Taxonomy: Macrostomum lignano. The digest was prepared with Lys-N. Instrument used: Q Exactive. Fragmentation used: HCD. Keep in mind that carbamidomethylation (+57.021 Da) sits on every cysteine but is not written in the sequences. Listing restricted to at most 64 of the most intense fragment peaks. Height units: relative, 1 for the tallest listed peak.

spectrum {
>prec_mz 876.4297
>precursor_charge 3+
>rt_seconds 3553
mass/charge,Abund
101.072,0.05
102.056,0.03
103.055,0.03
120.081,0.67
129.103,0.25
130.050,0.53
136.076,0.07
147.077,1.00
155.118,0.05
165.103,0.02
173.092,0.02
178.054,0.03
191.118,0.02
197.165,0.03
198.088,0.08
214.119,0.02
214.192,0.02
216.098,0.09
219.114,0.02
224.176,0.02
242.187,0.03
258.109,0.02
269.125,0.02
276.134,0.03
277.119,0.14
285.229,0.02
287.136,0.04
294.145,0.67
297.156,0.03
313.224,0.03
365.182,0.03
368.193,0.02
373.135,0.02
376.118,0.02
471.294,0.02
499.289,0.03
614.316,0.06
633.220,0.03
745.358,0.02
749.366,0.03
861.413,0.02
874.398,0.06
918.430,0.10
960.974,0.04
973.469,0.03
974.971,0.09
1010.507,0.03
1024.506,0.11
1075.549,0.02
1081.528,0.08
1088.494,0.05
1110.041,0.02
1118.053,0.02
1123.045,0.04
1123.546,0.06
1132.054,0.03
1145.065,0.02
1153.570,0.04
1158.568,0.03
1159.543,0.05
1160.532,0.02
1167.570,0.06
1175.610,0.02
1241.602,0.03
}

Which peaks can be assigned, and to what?
101.072 Q immonium; 102.056 E immonium; 120.081 F immonium; 130.050 y1-NH3; 136.076 Y immonium; 147.077 y1; 173.092 int. TA; 191.118 int. AF-CO; 198.088 int. NT-H2O; 214.119 int. VN; 214.192 a2; 216.098 int. NT; 219.114 int. AF; 224.176 b2-H2O; 242.187 b2; 258.109 int. AGE; 269.125 int. NTA-H2O; 276.134 y2-H2O; 277.119 y2-NH3; 285.229 a3; 287.136 int. NTA; 294.145 y2; 313.224 b3; 365.182 y3; 373.135 int. AGED; 376.118 int. EDM; 471.294 a5; 499.289 b5; 614.316 b6; 745.358 b7; 874.398 b8; 918.430 b16²⁺; 973.469 b9; 974.971 b17²⁺; 1024.506 b18²⁺; 1081.528 b19²⁺; 1088.494 b10; 1123.045 b20-H2O²⁺; 1123.546 b20-NH3²⁺; 1132.054 b20²⁺; 1158.568 b21-H2O²⁺; 1159.543 b11; 1167.570 b21²⁺

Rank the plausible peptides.
1. KIAGEDMEVDAYELRDIVNTAFQ (confidence 0.99)

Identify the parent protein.
Calpain-3 (BOX15_Mlig019924g1, A0A267EIH1), residues 553 to 575 (shared; other genes: 3).

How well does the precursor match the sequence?
A theoretical m/z of 876.4268 puts the error at +3.3 ppm.